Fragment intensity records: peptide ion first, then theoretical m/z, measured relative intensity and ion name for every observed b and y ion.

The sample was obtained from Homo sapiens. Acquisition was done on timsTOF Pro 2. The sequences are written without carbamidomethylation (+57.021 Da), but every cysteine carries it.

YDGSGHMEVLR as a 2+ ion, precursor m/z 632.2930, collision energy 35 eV
(279.10, 83) = b2, (288.20, 100) = y2, (516.31, 27) = y4, (617.23, 94) = b6, (647.35, 76) = y5
(784.41, 66) = y6, (841.43, 60) = y7

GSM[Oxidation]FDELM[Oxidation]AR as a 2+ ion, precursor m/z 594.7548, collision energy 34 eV
(292.10, 85) = b3, (393.19, 80) = y3, (439.16, 35) = b4, (506.28, 54) = y4, (635.32, 30) = y5
(750.35, 100) = y6, (897.41, 85) = y7, (943.35, 54) = b8, (1044.45, 8) = y8

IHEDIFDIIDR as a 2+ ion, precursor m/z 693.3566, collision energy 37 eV
(251.15, 19) = b2, (380.19, 47) = b3, (403.23, 40) = y3, (495.22, 22) = b4, (516.31, 38) = y4
(608.30, 37) = b5, (631.34, 16) = y5, (755.37, 18) = b6, (778.41, 34) = y6, (870.40, 24) = b7
(891.49, 76) = y7, (983.48, 22) = b8, (1006.52, 82) = y8, (1135.56, 100) = y9, (1211.59, 15) = b10
(1272.62, 24) = y10

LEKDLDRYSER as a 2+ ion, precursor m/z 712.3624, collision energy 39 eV
(554.26, 93) = y4, (710.36, 83) = y5, (714.37, 75) = b6, (870.47, 100) = b7, (938.47, 26) = y7
(1249.61, 48) = b10

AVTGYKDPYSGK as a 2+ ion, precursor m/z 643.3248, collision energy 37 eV
(291.17, 46) = y3, (454.23, 90) = y4, (551.28, 73) = y5, (620.34, 73) = b6, (666.31, 96) = y6
(735.37, 100) = b7, (794.40, 54) = y7, (832.42, 42) = b8, (957.47, 44) = y8, (1014.49, 46) = y9
(1115.54, 75) = y10

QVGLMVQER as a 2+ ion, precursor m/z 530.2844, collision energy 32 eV
(285.16, 13) = b3, (432.22, 59) = y3, (531.29, 60) = y4, (662.33, 44) = y5, (756.41, 33) = b7
(775.41, 44) = y6, (832.43, 100) = y7, (931.50, 29) = y8

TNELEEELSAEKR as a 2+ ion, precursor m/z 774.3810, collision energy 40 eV
(303.21, 97) = y2, (345.14, 97) = b3, (432.26, 62) = y3, (458.22, 100) = b4, (587.27, 70) = b5
(590.33, 74) = y5, (703.41, 88) = y6, (832.45, 41) = y7, (961.49, 60) = y8, (1090.54, 73) = y9
(1203.62, 66) = y10, (1446.71, 41) = y12

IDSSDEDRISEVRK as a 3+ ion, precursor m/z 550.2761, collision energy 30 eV
(229.12, 18) = b2, (402.28, 7) = y3, (501.79, 31) = y8++, (566.31, 26) = y9++, (623.82, 33) = y10++
(667.34, 71) = y11++, (710.85, 83) = y12++, (768.37, 100) = y13++

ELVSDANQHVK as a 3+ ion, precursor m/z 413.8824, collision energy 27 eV
(246.18, 55) = y2, (348.69, 50) = y6++, (383.24, 51) = y3, (406.21, 45) = y7++, (449.72, 100) = y8++
(499.26, 59) = y9++, (511.30, 53) = y4, (625.34, 53) = y5, (696.38, 28) = y6, (811.41, 27) = y7
(898.44, 40) = y8